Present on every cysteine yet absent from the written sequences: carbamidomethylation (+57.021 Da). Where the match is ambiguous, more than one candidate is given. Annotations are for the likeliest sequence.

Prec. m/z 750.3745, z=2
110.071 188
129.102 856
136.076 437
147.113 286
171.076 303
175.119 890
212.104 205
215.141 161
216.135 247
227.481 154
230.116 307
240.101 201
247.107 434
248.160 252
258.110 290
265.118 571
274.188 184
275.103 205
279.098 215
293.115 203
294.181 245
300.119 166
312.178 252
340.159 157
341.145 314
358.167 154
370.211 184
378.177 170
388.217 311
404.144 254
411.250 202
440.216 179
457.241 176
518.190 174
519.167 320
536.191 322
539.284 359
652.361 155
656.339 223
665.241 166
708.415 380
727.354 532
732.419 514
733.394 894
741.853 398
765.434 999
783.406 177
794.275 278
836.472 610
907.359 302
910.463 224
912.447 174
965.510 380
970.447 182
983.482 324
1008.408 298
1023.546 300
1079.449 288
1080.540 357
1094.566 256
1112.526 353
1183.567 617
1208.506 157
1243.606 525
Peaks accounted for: {"129.10": "y1-H2O", "1183.57": "y10", "136.08": "imm. Y", "741.85": "precursor-NH3²⁺", "539.28": "y4", "1112.53": "y9", "983.48": "y8", "388.22": "b4", "171.08": "b2-H2O", "147.11": "y1", "248.16": "y2", "656.34": "y11²⁺", "370.21": "b4-H2O", "783.41": "y6", "912.45": "y7", "652.36": "y5"}
First choice: TSKAEAEMLYQTK
Est. probability: 99%
Mods: none; Formula: C64H106N16O23S; Theoretical neutral mass: 1498.7337 Da; Bonds covered: 10 of 12; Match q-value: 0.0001; Protein's organism: Bos taurus; Precursor neutral mass: 1498.734 Da; Order not shown by the fragments: T1-S2, Y10-Q11

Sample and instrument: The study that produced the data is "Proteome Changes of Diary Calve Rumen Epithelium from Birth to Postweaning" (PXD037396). The biological material was derived from Bos taurus. The sample: strain: Holstein; material: rumen epithelium. Digestion: trypsin. Run on Q Exactive HF, fragmented with HCD.